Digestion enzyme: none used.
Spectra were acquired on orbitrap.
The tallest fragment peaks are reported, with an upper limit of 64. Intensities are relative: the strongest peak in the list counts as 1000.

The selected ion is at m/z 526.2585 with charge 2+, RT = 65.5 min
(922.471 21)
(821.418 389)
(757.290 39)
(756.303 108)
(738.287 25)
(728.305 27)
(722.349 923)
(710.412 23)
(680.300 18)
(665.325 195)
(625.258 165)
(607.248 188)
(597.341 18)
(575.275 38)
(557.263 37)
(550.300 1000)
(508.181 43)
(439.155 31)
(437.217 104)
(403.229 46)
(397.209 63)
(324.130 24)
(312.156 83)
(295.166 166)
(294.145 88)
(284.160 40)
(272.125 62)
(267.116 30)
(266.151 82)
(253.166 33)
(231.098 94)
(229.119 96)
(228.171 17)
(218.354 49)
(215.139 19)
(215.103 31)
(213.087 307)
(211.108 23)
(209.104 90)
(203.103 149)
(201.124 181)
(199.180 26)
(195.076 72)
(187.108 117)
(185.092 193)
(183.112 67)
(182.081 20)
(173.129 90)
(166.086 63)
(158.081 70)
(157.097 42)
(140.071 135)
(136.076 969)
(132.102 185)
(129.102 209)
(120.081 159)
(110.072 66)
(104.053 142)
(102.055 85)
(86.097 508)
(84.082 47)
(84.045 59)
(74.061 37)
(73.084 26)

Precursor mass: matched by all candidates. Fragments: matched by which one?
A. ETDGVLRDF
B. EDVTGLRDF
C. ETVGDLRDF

ETVGDLRDF, listed as C. Series b and y, matched ions: 6 for A, 4 for B and 8 for C.

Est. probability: 99%
Explained peaks:
550.300	y4
722.349	y6
86.097	immonium L/I
821.418	y7
213.087	b2-H2O
129.102	internal VG-CO
665.325	y5
201.124	internal TV
120.081	immonium F
203.103	a2
437.217	y3
229.119	internal DL
231.098	b2
173.129	internal TV-CO
102.055	a1
312.156	b3-H2O
183.112	internal TV-H2O
166.086	y1
272.125	internal VGD
84.045	immonium E-H2O
157.097	internal VG
74.061	immonium T
922.471	y8
Looks chimeric with: AHDDSVMYL, charge 2, m/z 525.73; its peaks: y1 132.102, b2 209.104, y2 295.166, b3 324.130, b4 439.155, b6 625.258, b7 756.303